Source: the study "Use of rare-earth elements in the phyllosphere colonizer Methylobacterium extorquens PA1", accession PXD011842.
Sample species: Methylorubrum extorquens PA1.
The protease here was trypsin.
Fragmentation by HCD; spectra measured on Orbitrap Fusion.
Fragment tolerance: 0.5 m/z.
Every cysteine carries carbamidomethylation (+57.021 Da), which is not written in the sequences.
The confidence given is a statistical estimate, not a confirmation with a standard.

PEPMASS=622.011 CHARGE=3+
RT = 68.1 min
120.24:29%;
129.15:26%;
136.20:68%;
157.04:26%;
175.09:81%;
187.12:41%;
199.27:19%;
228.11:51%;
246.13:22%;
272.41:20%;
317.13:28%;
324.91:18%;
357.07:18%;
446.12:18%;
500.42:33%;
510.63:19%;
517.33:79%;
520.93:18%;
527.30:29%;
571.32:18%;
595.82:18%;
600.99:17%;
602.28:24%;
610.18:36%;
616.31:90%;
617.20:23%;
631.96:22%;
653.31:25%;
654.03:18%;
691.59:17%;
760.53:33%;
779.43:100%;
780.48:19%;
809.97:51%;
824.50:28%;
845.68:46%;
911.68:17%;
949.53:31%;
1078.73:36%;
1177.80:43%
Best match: SSAVTLKVEGLYVNLDR
Estimated confidence: confident
PTMs: none | Chemical formula: C82H138N22O27 | Calculated monoisotopic mass: 1863.0102 Da | Intensity explained: 54% | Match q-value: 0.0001 | Residues whose order the peaks leave open: S1-A3, G10-L11, Y12-V13, N14-R17
Assigned peaks:
y4 517.33
y6 779.43
y8 949.53
y9 1078.73
y10 1177.80
y11^2 653.31
y13^2 760.53
y14^2 809.97
b3 246.13
b5 446.12
b3-H2O 228.11
b2-H2O or y1-H2O 157.04
b2 or y1 175.09
y15^2 or b16^2 845.68
imm(Y) 136.20
y6 M+1 780.48